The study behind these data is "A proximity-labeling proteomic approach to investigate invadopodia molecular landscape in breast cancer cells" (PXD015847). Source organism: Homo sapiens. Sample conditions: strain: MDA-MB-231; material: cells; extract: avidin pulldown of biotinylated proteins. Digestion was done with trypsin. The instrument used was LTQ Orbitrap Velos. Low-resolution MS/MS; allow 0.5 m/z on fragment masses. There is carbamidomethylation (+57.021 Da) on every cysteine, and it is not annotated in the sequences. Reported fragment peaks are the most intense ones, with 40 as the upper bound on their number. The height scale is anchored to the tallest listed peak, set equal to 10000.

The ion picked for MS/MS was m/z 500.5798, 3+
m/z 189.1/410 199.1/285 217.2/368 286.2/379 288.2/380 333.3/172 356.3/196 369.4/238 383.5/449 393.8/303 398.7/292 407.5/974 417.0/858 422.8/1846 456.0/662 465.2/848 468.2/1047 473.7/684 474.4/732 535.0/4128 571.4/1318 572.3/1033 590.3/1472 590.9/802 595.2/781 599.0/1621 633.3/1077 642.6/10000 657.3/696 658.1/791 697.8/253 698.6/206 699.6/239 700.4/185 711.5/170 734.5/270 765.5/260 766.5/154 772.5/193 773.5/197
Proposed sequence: DTSQASAQHQLWK
Confidence: 0.99
Modifications: none
Molecular formula: C64H98N20O22
Theoretical neutral mass: 1498.7165 Da
Precursor error: +0.7 ppm
Matched intensity: 60%
Bond coverage: 4 of 12
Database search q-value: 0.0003
Protein's organism: Homo sapiens
Measured neutral mass: 1498.718 Da
Fragment assignments:
  189.1 a2
  199.1 b2-H2O
  217.2 b2
  286.2 b3-H2O
  422.8 y11-H2O³⁺
  456.0 y7²⁺
  535.0 y9²⁺
  590.3 b6
  599.0 y10²⁺
  633.3 y11-H2O²⁺ or a7
  642.6 y11²⁺